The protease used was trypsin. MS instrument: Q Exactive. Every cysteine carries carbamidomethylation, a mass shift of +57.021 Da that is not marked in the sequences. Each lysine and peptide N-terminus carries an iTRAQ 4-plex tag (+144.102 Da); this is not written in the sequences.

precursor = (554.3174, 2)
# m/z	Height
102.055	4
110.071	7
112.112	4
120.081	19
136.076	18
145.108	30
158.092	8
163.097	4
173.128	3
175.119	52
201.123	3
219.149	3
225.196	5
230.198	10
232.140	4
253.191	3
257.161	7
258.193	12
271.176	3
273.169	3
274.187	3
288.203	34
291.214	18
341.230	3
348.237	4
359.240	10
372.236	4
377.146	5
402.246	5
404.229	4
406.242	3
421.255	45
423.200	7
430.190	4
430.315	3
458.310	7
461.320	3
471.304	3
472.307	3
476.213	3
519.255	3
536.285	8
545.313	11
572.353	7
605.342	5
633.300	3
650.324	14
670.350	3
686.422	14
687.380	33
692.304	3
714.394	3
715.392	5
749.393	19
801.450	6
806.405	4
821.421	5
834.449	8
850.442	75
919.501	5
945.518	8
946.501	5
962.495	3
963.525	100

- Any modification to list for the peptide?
  No modifications to list.

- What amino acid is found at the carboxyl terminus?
  It is arginine (R).

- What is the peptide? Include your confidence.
  LTVNDFVR
ID confidence: 0.99

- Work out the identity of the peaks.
  850.44 y7, 175.12 y1, 421.26 y3, 687.38 b5, 145.11 cleaved tag, 749.39 y6, 120.08 imm(F), 650.32 y5, 258.19 b1, 545.31 parent-H2O++, 359.24 b2, 230.20 a1, 536.29 y4, 158.09 y1-NH3, 834.45 b6, 458.31 b3, 572.35 b4, 257.16 y2-NH3, 377.15 internal NDF, 430.19 internal TVND, 404.23 y3-NH3, 201.12 internal TV, 670.35 b5-NH3, 476.21 internal VNDF, 341.23 b2-H2O, 519.26 y4-NH3, 633.30 y5-NH3, 274.19 y2, 173.13 internal TV-CO, 430.32 a3

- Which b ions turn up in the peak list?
  b1, b2, b3, b4, b5 and b6.

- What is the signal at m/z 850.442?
  The peak at m/z 850.442 belongs to y7, i.e. the last 7 residues (TVNDFVR), charge 1+.

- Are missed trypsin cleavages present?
  There are none.

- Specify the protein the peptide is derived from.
  Electrogenic aspartate/glutamate antiporter SLC25A12, mitochondrial (Slc25a12, Q8BH59), residues 407 to 414; number of other genes with the same peptide: 1.